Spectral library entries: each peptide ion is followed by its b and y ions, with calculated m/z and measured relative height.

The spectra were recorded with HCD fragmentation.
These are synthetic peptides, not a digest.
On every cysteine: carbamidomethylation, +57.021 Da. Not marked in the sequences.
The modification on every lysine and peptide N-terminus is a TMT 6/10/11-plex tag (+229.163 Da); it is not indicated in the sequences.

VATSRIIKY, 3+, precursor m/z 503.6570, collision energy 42
182.0812 6 y1
329.2386 50 b1
372.7319 38 b5(2+)
400.2757 56 b2
429.2740 3 b6(2+)
461.3078 3 y5(2+)
485.8160 6 b7(2+)
501.3234 53 b3
504.8238 4 y6(2+)
539.3391 100 y2
555.3477 4 y7(2+)
588.3555 25 b4
590.8662 19 y8(2+)
652.4232 65 y3
744.4565 2 b5
765.5072 33 y4
970.6247 7 b7
1180.7251 14 y8

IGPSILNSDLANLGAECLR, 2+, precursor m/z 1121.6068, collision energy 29
175.1190 23 y1
288.2030 5 y2
343.2543 100 b1
400.2757 45 b2
448.2337 19 y3
497.3285 3 b3
577.2762 5 y4
584.3605 13 b4
648.3134 7 y5
697.4446 39 b5
705.3348 24 y6
810.5287 30 b6
818.4189 15 y7
921.9725 5 y17(2+)
924.5716 19 b7
932.4619 17 y8
950.4833 13 y18(2+)
1003.4990 20 y9
1011.6036 12 b8
1116.5830 96 y10
1126.6306 77 b9
1231.6100 15 y11
1239.7146 18 b10
1310.7517 17 b11
1318.6420 26 y12
1424.7947 19 b12
1432.6849 44 y13
1537.8788 14 b13
1545.7689 43 y14
1594.9001 8 b14
1658.8530 5 y15
1665.9373 8 b15
1745.8850 6 y16
1794.9799 13 b16
1842.9379 26 y17
1899.9592 75 y18

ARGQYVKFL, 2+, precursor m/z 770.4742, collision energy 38
301.2073 13 b1
457.3084 30 b2
620.3742 7 y8(2+)
631.3927 100 b7(2+)
636.4282 33 y3
642.3885 7 b4
704.9269 49 b8(2+)
735.4966 12 y4
805.4518 11 b5
898.5599 10 y5
904.5202 18 b6
1083.6400 23 y7

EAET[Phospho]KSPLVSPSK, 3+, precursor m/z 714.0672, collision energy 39
280.6839 6 y3(2+)
359.2128 50 b1
376.2757 55 y1
430.2499 27 b2
463.3078 11 y2
478.8026 3 y7(2+)
559.2925 24 b3
560.3605 100 y3
647.3926 91 y4
700.9475 22 y9(2+)
746.4610 41 y5
859.5450 8 y6
956.5978 31 y7
1043.6299 11 y8

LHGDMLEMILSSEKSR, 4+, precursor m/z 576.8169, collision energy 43
175.1190 5 y1
240.6602 14 b2(2+)
262.1510 1 y2
269.1710 5 b3(2+)
310.2081 4 y3(2+)
326.6844 100 b4(2+)
343.2543 14 b1
392.2047 15 b5(2+)
418.2454 3 y5(2+)
448.7467 4 b6(2+)
461.7614 11 y6(2+)
480.3132 5 b2
513.2680 5 b7(2+)
518.3034 17 y7(2+)
537.3347 2 b3
574.8455 14 y8(2+)
619.4089 1 y3
640.3657 15 y9(2+)
652.3616 27 b4
704.8870 11 y10(2+)
748.4515 2 y4
761.4290 3 y11(2+)
783.4021 9 b5
835.4835 2 y5
896.4861 2 b6
922.5155 5 y6
1025.5287 1 b7
1035.5996 4 y7
1148.6836 1 y8

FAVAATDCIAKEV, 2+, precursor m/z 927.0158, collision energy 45
377.2386 82 b1
448.2757 100 b2
547.3442 50 b3
604.3867 11 y3
618.3813 33 b4
675.4238 11 y4
689.4184 14 b5
788.5079 2 y5
790.4661 3 b6
905.4930 14 b7
948.5386 3 y6
1065.5237 5 b8
1178.6077 1 b9

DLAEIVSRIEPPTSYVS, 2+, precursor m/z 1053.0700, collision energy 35
205.1183 9 y2
345.1971 100 b1
458.2812 39 b2
529.3184 32 b3
557.3269 25 b8(2+)
613.8690 7 b9(2+)
653.3141 5 y6
658.3609 51 b4
678.3903 79 b10(2+)
726.9166 21 b11(2+)
750.3668 86 y7
771.4450 28 b5
775.4430 7 b12(2+)
825.9669 16 b13(2+)
869.4828 40 b14(2+)
870.5134 18 b6
951.0145 47 b15(2+)
957.5454 5 b7
1000.5487 39 b16(2+)
1113.6465 5 b8
1148.5946 2 y10
1226.7306 4 b9
1235.6266 7 y11
1334.6951 9 y12
1355.7732 37 b10
1447.7792 7 y13
1576.8217 5 y14
1647.8589 5 y15
1760.9429 5 y16

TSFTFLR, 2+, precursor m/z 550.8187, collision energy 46
175.1190 100 y1
288.2030 9 y2
331.2179 22 b1
418.2499 57 b2
435.2714 8 y3
536.3191 7 y4
565.3184 58 b3
666.3660 49 b4
683.3875 4 y5
770.4196 8 y6
813.4344 6 b5

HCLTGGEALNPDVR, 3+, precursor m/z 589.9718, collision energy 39
175.1190 15 y1
184.1182 2 b1(2+)
243.6372 4 y4(2+)
264.1335 27 b2(2+)
274.1874 100 y2
320.6756 8 b3(2+)
367.2291 37 b1
371.1994 8 b4(2+)
389.2143 4 y3
399.7101 13 b5(2+)
428.2209 23 b6(2+)
486.2671 24 y4
492.7422 19 b7(2+)
527.2598 37 b2
528.2607 14 b8(2+)
600.3100 22 y5
640.3438 15 b3
713.3940 15 y6
741.3915 7 b4
784.4312 13 y7
798.4130 4 b5
855.4344 7 b6
913.4738 3 y8
970.4952 3 y9
984.4771 6 b7
1027.5167 10 y10
1055.5142 5 b8
1128.5643 4 y11

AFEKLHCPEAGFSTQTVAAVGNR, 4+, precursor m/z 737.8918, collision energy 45
175.1190 36 y1
301.2073 16 b1
346.1833 19 y3
395.5779 10 b6(3+)
445.2518 19 y4
448.2757 8 b2
448.9215 21 b7(3+)
467.7917 42 b4(2+)
481.2724 7 b8(3+)
516.2889 38 y5
524.3338 71 b5(2+)
547.9656 9 b10(3+)
566.9728 13 b11(3+)
577.3184 14 b3
587.3260 73 y6
592.8632 100 b6(2+)
672.8785 53 b7(2+)
686.3944 34 y7
785.9263 28 b9(2+)
787.4421 41 y8
821.4448 14 b10(2+)
849.9555 21 b11(2+)
915.5007 12 y9
923.4897 6 b12(2+)
934.5762 13 b4
1016.5483 6 y10
1047.6603 13 b5
1103.5803 7 y11
1184.7192 8 b6

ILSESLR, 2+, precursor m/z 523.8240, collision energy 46
175.1190 100 y1
288.2030 10 y2
343.2543 55 b1
375.2350 30 y3
456.3383 38 b2
504.2776 4 y4
543.3704 37 b3
591.3097 12 y5
672.4130 45 b4
704.3937 19 y6
759.4450 19 b5

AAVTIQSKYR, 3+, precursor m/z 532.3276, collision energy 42
175.1190 57 y1
301.2073 42 b1
338.1823 11 y2
348.2237 3 y3(2+)
372.2444 78 b2
391.7397 7 y4(2+)
455.7690 4 y5(2+)
471.3128 87 b3
512.3110 10 y6(2+)
562.8349 14 y7(2+)
572.3605 100 b4
612.3691 15 y8(2+)
629.4002 14 b8(2+)
647.8876 29 y9(2+)
685.4446 19 b5
695.4402 3 y3
710.9318 19 b9(2+)
782.4722 12 y4
813.5032 8 b6
900.5352 4 b7
910.5308 13 y5
1023.6149 9 y6
1124.6625 17 y7
1223.7310 5 y8
1294.7681 3 y9

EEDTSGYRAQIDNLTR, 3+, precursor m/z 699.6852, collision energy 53
175.1190 100 y1
276.1666 16 y2
359.2128 47 b1
389.2507 8 y3
488.2554 35 b2
503.2936 40 y4
584.2776 8 b8(2+)
603.2823 77 b3
618.3206 7 y5
683.8254 2 b10(2+)
704.3300 17 b4
731.4046 4 y6
791.3621 13 b5
848.3835 16 b6
859.4632 3 y7
930.5003 4 y8
1011.4468 3 b7